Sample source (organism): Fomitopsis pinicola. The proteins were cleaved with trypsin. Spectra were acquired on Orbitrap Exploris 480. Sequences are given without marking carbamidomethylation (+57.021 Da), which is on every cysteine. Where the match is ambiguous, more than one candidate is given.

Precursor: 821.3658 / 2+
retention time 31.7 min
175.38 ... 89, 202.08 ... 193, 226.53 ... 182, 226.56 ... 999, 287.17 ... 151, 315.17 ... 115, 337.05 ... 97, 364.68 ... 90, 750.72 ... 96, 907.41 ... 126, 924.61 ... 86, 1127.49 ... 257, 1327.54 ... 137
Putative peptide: SGGLAEGYSDADATAEK
Match confidence: 90%
Mods: none; Formula: C67H104N18O30; Precursor error: +0.3 ppm; Matched intensity: 32%; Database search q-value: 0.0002; Measured neutral mass: 1640.717 Da; Order not shown by the fragments: S1-G3, A5-E6, G7-Y8, S9-K17
Peak labels:
1127.49  y11
202.08  b3
287.17  a4
907.41  y9
315.17  b4